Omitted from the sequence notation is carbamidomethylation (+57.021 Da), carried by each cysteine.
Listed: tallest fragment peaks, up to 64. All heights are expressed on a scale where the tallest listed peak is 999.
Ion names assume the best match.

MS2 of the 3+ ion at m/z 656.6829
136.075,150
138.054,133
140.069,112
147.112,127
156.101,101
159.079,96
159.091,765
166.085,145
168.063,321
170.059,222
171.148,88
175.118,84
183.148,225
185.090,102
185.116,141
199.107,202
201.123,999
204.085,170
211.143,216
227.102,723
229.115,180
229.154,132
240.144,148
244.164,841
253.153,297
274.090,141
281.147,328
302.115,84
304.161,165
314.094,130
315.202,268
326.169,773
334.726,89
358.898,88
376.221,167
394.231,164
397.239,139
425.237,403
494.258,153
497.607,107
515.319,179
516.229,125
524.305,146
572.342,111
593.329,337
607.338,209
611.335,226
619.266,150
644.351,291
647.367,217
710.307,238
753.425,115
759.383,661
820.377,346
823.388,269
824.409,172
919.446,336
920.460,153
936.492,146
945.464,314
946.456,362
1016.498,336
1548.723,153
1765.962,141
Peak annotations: 147.11 = y1 +K, 244.16 = y2 +P, 315.20 = y3 +A, 515.32 = y5 +SL, 644.35 = y6 +E, 759.38 = y7 +D, 945.46 = y8 +W, 1016.50 = y9 +A, 229.12 = b2 +DI, 326.17 = b3 +P, 201.12 = a2, 425.24 = internal PEVV, 524.31 = internal PEVVV, 611.34 = internal PEVVVS, 159.09 = W immonium
Peptide call: DIPEVVVSLAWDESLAPK
Confidence: firm
PTMs: none | Elemental formula: C90H142N20O29 | Bond coverage: 10 of 17 | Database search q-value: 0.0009 | Neutral mass: 1967.027 Da | Order taken from the database: D1-I2, E4-L9, S14-L15

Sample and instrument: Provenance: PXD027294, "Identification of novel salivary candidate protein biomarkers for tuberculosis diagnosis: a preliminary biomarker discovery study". Material from Homo sapiens was analysed. Salivary proteins methanol/chloroform precipitated, FASP trypsin digestion, C18 desalting; nanoLC C18 (60 min 6-40% acetonitrile gradient) on Q Exactive Orbitrap, top-10 data-dependent acquisition, positive mode. Sample conditions: material: saliva. Proteins were cut into peptides with trypsin. For these measurements the instrument was Q Exactive and fragmentation was done by HCD.